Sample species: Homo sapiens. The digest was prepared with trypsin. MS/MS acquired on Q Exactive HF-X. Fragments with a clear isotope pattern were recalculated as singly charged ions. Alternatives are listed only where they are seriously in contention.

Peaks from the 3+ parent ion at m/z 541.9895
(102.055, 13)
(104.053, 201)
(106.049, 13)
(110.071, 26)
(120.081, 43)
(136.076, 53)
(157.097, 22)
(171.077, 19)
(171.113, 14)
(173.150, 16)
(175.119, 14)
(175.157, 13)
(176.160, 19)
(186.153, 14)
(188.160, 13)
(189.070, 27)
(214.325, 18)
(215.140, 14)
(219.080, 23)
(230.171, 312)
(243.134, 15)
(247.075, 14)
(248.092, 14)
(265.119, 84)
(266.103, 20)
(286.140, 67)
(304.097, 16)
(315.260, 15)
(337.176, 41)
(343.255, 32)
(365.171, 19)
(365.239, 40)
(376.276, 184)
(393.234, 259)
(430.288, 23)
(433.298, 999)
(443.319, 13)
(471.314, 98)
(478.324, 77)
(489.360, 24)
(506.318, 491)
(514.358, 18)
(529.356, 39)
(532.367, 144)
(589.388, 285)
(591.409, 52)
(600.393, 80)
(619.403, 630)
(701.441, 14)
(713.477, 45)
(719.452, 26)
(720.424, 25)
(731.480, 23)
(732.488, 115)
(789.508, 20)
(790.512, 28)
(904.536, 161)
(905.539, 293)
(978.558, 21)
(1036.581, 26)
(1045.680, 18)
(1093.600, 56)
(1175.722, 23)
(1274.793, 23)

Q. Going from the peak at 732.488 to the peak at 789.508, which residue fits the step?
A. Spacing 57.020 -> glycine (G), residue mass 57.021.

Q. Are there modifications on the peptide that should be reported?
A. Yes, as follows: a TMT 6/10/11-plex tag on the N-terminus and a TMT 6/10/11-plex tag on K11.

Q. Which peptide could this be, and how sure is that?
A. [TMT6plex]-YIIIGDMGVGK[TMT6plex]
Assignment confidence: 99%

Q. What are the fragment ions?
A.
- immonium M, 104.05
- immonium Y, 136.08
- internal-GV, 157.10
- internal-IG, 171.11
- internal-MG, 189.07
- internal-DM-CO, 219.08
- intact tag, 230.17
- internal-DM, 247.08
- internal-IGD, 286.14
- internal-GDM, 304.10
- a1, 365.24
- y1, 376.28
- b1, 393.23
- y2, 433.30
- a2, 478.32
- b2, 506.32
- y3-H2O, 514.36
- y3, 532.37
- y4, 589.39
- a3, 591.41
- b3, 619.40
- y5, 720.42
- b4, 732.49
- b5, 789.51
- b6, 904.54

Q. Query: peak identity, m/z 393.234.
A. Ion: b1. m/z: 393.234. Corresponds to the first residue (Y), charge 1+.

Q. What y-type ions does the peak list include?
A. y1, y2, y3, y4 and y5.